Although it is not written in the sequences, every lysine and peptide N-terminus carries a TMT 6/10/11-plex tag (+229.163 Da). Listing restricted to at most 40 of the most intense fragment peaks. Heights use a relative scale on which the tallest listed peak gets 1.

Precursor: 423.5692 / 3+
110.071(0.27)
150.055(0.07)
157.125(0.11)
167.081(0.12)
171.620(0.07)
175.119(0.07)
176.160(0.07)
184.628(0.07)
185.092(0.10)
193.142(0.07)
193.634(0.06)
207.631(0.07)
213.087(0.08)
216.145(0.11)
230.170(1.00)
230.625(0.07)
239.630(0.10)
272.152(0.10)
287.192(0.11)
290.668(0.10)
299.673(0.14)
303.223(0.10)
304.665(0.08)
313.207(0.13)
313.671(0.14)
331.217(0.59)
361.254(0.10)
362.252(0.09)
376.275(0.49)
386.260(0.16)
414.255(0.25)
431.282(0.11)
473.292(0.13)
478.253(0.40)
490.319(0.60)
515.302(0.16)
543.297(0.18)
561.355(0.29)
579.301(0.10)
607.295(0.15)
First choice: TM(ox)ETANK
Est. probability: 99%
PTMs: oxidation on M2 | Elemental formula: C47[13C]8H95N11[15N]2O18S | Calculated monoisotopic mass: 1267.6848 Da | Precursor mass error: +0.8 ppm | Explained intensity: 59% | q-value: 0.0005 | Observed mass: 1267.686 Da | Stretches of unproven order: none
Peak identities:
intact tag	230.170
y2	490.319
b1	331.217
y1	376.275
b2	478.253
y3	561.355
b2-64	414.255
b3-64	543.297
b3	607.295
y2-17	473.292
a1	303.223
a3	579.301

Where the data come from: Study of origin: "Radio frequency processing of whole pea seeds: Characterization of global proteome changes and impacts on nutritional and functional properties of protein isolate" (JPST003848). The material is from Lathyrus oleraceus subsp. oleraceus. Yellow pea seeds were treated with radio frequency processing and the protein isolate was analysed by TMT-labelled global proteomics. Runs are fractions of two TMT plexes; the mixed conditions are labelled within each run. For digestion, trypsin was used. MS/MS on Q Exactive, fragmentation by HCD.